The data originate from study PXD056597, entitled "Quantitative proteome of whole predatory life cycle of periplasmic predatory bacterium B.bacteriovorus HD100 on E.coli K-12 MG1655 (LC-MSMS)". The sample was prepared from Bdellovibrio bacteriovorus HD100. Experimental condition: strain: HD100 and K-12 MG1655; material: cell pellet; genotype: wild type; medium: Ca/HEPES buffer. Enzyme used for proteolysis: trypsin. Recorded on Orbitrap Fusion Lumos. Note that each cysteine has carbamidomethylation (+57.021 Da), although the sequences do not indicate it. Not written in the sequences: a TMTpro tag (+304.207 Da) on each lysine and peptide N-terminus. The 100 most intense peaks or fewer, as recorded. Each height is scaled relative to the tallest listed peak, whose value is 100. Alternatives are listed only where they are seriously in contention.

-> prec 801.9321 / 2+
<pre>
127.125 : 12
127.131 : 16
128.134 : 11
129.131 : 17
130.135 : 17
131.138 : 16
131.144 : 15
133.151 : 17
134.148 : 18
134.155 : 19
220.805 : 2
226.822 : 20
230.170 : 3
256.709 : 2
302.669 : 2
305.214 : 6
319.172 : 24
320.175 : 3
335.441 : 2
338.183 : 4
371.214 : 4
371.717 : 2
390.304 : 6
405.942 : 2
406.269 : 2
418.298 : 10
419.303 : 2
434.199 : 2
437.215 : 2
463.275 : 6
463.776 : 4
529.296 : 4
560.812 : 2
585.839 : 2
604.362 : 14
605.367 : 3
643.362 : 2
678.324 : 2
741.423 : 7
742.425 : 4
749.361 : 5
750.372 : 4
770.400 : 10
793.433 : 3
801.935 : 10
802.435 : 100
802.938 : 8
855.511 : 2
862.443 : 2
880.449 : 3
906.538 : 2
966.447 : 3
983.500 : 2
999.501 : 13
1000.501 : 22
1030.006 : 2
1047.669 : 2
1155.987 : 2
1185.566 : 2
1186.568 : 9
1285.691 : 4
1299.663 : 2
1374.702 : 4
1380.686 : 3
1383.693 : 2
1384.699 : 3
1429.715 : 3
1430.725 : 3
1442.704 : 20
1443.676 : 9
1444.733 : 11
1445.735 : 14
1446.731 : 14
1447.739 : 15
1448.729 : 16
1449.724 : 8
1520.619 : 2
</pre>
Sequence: IADHIAMLDSGR (very strong, 99%)
Mods: only the fixed ones | Monoisotopic mass: 1601.8520 Da | Mass error: -1.5 ppm | Matched intensity: 44% | Backbone bonds with an ion: 7 of 11 | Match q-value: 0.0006 | Species: Bdellovibrio bacteriovorus | Stretches of unproven order: A2-D3, M7-L8, S10-R12
Annotated peaks:
* 127.125 = reporter
* 127.131 = reporter
* 128.134 = reporter
* 129.131 = reporter
* 130.135 = reporter
* 131.138 = reporter
* 131.144 = reporter
* 133.151 = reporter
* 134.148 = reporter
* 134.155 = reporter
* 305.214 = cleaved tag
* 319.172 = y3+
* 320.175 = y3+ M+1
* 390.304 = a1+
* 418.298 = b1+
* 419.303 = b1+ M+1
* 434.199 = y4+
* 437.215 = internal ADHI
* 463.275 = b6++
* 463.776 = b6++ M+1
* 604.362 = b3+
* 605.367 = b3+ M+1
* 678.324 = y6+
* 741.423 = b4+
* 742.425 = b4+ M+1
* 749.361 = y7+
* 801.935 = precursor++
* 862.443 = y8+
* 999.501 = y9+
* 1185.566 = y11+